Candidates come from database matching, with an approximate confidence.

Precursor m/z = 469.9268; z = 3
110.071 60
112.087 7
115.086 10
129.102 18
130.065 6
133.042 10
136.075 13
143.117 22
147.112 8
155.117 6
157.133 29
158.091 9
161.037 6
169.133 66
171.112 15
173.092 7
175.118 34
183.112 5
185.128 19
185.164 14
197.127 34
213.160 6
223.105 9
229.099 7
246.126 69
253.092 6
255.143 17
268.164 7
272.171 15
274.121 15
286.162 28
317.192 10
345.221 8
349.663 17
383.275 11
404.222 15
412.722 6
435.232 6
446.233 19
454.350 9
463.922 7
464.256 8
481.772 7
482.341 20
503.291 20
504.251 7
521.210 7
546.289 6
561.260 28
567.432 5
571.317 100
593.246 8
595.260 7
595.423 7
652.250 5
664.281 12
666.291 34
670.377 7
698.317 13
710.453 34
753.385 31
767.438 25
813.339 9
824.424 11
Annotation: y1 175.118 | y3 317.192 | y4 446.233 | y5 561.260 | y6 698.317 | y6²⁺ 349.663 | y7 813.339 | b3 383.275 | b4 482.341 | b5 595.423 | b6 710.453 | b8²⁺ 481.772 | b9²⁺ 546.289 | y1-NH3 158.091 | y9-H2O²⁺ 504.251 | a4 454.350 | a5 567.432 | p-H2O³⁺ 463.922 | Imm-H 110.071 | Imm-R-NH3 112.087 | p-H2O³⁺+i 464.256
Sequence: RILVIDHDEAAR
Match confidence: 99%
Lower-ranked matches: none
Modifications: none | Elemental formula: C60H102N20O19 | Calculated mass: 1406.7630 Da | Cleavages seen: 8 of 11 | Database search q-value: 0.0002 | Protein: Response regulatory domain-containing protein (NITMOv2_4041, A0A0K2GHK2) | Position in protein: 59-70 | Precursor neutral mass: 1406.759 Da | Order taken from the database: R1-L3
Probably co-isolated: LASYVTAGR/2 at m/z 469.26, with b2 185.128 | y4 404.222 | y5 503.291 | y7 753.385 | y8 824.424

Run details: The material is from Nitrospira moscoviensis. Peptides were generated by digestion with trypsin. Source instrument: Q Exactive.